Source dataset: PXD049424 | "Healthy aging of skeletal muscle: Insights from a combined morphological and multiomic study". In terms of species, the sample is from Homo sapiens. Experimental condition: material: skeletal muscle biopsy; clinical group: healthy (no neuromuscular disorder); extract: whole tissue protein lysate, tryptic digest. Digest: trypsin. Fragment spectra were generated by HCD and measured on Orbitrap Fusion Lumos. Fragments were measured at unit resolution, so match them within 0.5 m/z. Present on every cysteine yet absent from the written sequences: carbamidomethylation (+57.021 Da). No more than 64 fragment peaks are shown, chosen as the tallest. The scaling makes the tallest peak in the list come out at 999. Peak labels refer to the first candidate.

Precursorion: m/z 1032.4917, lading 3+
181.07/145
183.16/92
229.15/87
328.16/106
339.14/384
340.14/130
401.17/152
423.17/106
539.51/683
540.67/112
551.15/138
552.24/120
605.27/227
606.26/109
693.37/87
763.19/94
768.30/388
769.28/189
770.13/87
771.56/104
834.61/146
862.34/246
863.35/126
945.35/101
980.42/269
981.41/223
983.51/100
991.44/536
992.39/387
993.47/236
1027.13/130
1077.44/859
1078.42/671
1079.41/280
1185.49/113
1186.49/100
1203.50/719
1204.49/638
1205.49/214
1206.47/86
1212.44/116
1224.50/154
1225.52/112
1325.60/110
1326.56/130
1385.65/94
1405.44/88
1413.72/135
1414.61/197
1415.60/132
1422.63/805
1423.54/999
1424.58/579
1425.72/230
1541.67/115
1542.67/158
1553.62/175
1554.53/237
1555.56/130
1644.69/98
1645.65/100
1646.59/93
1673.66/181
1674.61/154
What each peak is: 1077.44 (y9); 1422.63 (y12); 1203.50 (b11); 539.51 (y9++); 1078.42 (y9 13C); 1204.49 (b11 13C); 991.44 (b9); 768.30 (y6); 992.39 (b9 13C); 339.14 (b6++); 980.42 (y8); 862.34 (b8); 605.27 (y5 or b5); 769.28 (y6 13C); 1553.62 (y13); 1224.50 (y10); 401.17 (y3); 1413.72 (b13); 863.35 (b8 13C); 1541.67 (b14); 1185.49 (b11-H2O); 1225.52 (y10 13C); 1325.60 (y11); 771.56 (b14++)
Best candidate: RYLGDASVEPDPLQMPTFPPDYGFPER as its M+1 isotope (likely, 80%); alternatively RYLGDASVEPDPLQ[+0.9840]MPTFPPDYGFPER (long shot, 5%)
Protein match: NADH dehydrogenase [ubiquinone] 1 beta subcomplex subunit 7 (NDUFB7, P17568)
Protein positions: 8-34
Observed mass: 3094.453 Da (M+1 peak)